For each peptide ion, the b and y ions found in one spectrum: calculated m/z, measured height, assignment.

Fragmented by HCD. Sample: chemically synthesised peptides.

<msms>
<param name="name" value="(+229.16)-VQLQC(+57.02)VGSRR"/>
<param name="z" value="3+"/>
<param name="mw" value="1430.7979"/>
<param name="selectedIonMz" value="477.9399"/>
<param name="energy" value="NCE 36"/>
<x>175.1190 209.6297 238.1404 287.6746 329.2386 331.2201 367.6899 418.2521 431.7192 457.2972 475.2736 488.2613 552.2905 570.3813 574.3420 629.3504 698.4398 734.3726 858.4705 862.4312 957.5389 975.5153 1014.5604 1101.5924 1103.5739</x>
<rel_int>55 1 5 9 23 1 7 6 5 100 21 7 16 53 8 15 35 11 12 3 1 2 1 2 2</rel_int>
<annotation>"y1" "y3^2" "y4^2" "y5^2" "b1" "y2" "y6^2" "y3" "y7^2" "b2" "y4" "y8^2" "y9^2" "b3" "y5" "b9^2" "b4" "y6" "b5" "y7" "b6" "y8" "b7" "b8" "y9"</annotation>
</msms>

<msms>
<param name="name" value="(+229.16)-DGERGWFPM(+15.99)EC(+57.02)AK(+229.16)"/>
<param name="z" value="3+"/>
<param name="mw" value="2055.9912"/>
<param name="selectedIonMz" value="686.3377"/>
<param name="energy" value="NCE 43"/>
<x>344.1848 345.1971 372.6955 376.2757 402.2186 447.3128 465.7352 531.2612 539.2694 587.7958 607.3435 687.3623 736.3861 744.3838 930.4631 1077.5315 1681.7300</x>
<rel_int>42 56 29 100 19 90 31 48 31 23 77 10 48 8 8 12 4</rel_int>
<annotation>"b4^2" "b1" "b5^2" "y1" "b2" "y2" "b6^2" "b3" "b7^2" "b8^2" "y3" "b4" "y4" "b5" "b6" "b7" "b12"</annotation>
</msms>

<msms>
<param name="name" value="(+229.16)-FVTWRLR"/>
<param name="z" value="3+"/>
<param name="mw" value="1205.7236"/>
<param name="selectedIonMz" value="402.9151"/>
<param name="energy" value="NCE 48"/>
<x>175.1190 222.6557 288.2030 315.6954 366.2192 377.2386 415.7534 444.3041 476.3070 577.3547 630.3834 731.4311</x>
<rel_int>92 2 31 4 3 100 3 1 19 4 2 2</rel_int>
<annotation>"y1" "y3^2" "y2" "y4^2" "y5^2" "b1" "y6^2" "y3" "b2" "b3" "y4" "y5"</annotation>
</msms>

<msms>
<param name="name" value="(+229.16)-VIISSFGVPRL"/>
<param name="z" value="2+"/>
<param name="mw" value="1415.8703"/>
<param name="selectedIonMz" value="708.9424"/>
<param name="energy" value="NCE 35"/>
<x>271.1765 288.2030 329.2386 385.2558 442.3227 484.3242 541.3456 555.4067 642.4388 643.3951 688.4141 729.4708 775.4461 862.4781 876.5392 933.5607 975.5622 1032.6292 1088.6462 1129.6819</x>
<rel_int>15 2 100 26 66 3 10 30 16 31 10 22 14 52 10 69 66 38 89 1</rel_int>
<annotation>"y5^2" "y2" "b1" "y3" "b2" "y4" "y5" "b3" "b4" "b10^2" "y6" "b5" "y7" "y8" "b6" "b7" "y9" "b8" "y10" "b9"</annotation>
</msms>

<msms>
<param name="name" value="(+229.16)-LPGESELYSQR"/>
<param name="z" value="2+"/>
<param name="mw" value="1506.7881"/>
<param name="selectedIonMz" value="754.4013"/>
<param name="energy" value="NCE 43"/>
<x>175.1190 303.1775 343.2543 390.2096 497.3285 553.2729 626.3711 666.3569 713.4031 842.4457 882.4316 955.5298 1011.4742 1068.4956 1165.5483</x>
<rel_int>65 11 100 16 5 17 19 30 14 47 27 11 4 13 80</rel_int>
<annotation>"y1" "y2" "b1" "y3" "b3" "y4" "b4" "y5" "b5" "b6" "y7" "b7" "y8" "y9" "y10"</annotation>
</msms>

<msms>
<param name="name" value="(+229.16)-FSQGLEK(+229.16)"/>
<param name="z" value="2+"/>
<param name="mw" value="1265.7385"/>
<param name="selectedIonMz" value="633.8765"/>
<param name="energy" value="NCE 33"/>
<x>376.2757 377.2386 464.2707 505.3183 592.3292 618.4024 649.3507 675.4238 762.4348 803.4824 890.5145 891.4774</x>
<rel_int>100 74 29 36 40 19 26 57 31 21 69 62</rel_int>
<annotation>"y1" "b1" "b2" "y2" "b3" "y3" "b4" "y4" "b5" "y5" "y6" "b6"</annotation>
</msms>

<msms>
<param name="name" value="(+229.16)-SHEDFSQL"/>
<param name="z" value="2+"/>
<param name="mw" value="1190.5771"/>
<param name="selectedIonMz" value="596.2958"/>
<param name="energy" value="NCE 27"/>
<x>132.1019 260.1605 347.1925 349.6690 423.2032 454.2611 466.7192 530.7485 583.3038 698.3307 845.3991 932.4312</x>
<rel_int>6 23 11 29 55 20 65 100 14 39 55 49</rel_int>
<annotation>"y1" "y2" "y3" "b4^2" "b5^2" "b2" "b6^2" "b7^2" "b3" "b4" "b5" "b6"</annotation>
</msms>

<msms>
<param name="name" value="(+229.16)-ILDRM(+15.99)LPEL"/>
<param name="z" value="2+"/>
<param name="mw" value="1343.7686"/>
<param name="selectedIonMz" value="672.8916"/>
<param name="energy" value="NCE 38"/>
<x>132.1019 261.1445 343.2543 358.1973 364.2368 437.7545 456.3383 471.2813 494.2966 542.8229 571.3653 607.3442 727.4664 774.4178 889.4448 987.5859 1002.5289</x>
<rel_int>4 5 51 100 47 16 15 9 14 4 67 26 6 10 2 2 5</rel_int>
<annotation>"y1" "y2" "b1" "y3" "b4^2" "b5^2" "b2" "y4" "b6^2" "b7^2" "b3" "b8^2" "b4" "y6" "y7" "b6" "y8"</annotation>
</msms>

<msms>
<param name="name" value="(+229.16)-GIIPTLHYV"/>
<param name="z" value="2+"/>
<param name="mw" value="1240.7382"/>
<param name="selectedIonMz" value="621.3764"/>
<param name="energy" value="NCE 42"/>
<x>281.1496 287.1917 400.2757 418.2085 481.3052 513.3598 610.4125 711.4603 729.3930 824.5443</x>
<rel_int>6 9 54 7 2 100 5 56 1 27</rel_int>
<annotation>"y2" "b1" "b2" "y3" "b7^2" "b3" "b4" "b5" "y6" "b6"</annotation>
</msms>

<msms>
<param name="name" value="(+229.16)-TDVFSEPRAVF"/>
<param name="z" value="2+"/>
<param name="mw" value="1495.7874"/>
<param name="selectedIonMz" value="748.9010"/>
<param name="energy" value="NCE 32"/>
<x>166.0863 265.1547 331.2179 446.2448 492.2929 545.3132 581.3087 589.3456 616.8273 666.3615 692.3817 718.3882 779.4137 805.4203 908.4563 952.4887 1051.5571 1166.5841</x>
<rel_int>3 1 7 32 2 12 19 100 8 21 14 4 13 5 72 10 28 9</rel_int>
<annotation>"y1" "y2" "b1" "b2" "y4" "b3" "b8^2" "y5" "b9^2" "b10^2" "b4" "y6" "b5" "y7" "b6" "y8" "y9" "y10"</annotation>
</msms>

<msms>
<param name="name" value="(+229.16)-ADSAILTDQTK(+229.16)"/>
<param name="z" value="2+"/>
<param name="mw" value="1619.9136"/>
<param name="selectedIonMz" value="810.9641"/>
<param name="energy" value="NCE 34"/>
<x>301.2073 376.2757 416.2343 477.3234 503.2663 574.3034 605.3820 687.3875 720.4089 800.4716 821.4566 901.5192 934.5406 1016.5461 1047.6248 1118.6619 1144.6047 1205.6938 1245.6525 1320.7208</x>
<rel_int>31 48 100 27 26 65 90 66 21 42 43 10 36 40 13 7 8 22 5 7</rel_int>
<annotation>"b1" "y1" "b2" "y2" "b3" "b4" "y3" "b5" "y4" "b6" "y5" "b7" "y6" "b8" "y7" "y8" "b9" "y9" "b10" "y10"</annotation>
</msms>

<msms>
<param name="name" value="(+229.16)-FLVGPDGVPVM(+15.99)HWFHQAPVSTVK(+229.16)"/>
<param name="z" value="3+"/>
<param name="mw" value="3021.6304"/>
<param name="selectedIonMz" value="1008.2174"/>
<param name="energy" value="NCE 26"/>
<x>376.2757 859.5450 930.5822 1083.0800</x>
<rel_int>50 100 50 100</rel_int>
<annotation>"y1" "y6" "y7" "y17^2"</annotation>
</msms>

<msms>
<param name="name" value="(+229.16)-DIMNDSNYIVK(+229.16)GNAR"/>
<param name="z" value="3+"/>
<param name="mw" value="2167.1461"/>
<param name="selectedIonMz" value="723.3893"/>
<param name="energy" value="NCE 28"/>
<x>175.1190 246.1561 345.1971 417.2205 437.2770 458.2812 493.8191 575.3507 589.3217 632.3722 675.8882 703.3646 733.4017 774.4783 790.4232 818.3915 855.9434 873.5468 876.4738 904.9845 905.4236 912.4854 962.0059 986.6309 997.5245 1019.4666 1149.6942 1182.5299 1295.6139 1350.7692 1394.6824 1579.8390</x>
<rel_int>42 3 55 26 10 35 10 10 29 3 100 19 10 19 13 71 23 26 13 3 16 29 13 16 35 35 6 19 6 6 3 6</rel_int>
<annotation>"y1" "y2" "b1" "y4" "y6^2" "b2" "y7^2" "y8^2" "b3" "y9^2" "y10^2" "b4" "y11^2" "y5" "y12^2" "b5" "y13^2" "y6" "b11^2" "b12^2" "b6" "y14^2" "b13^2" "y7" "b14^2" "b7" "y8" "b8" "b9" "y10" "b10" "y12"</annotation>
</msms>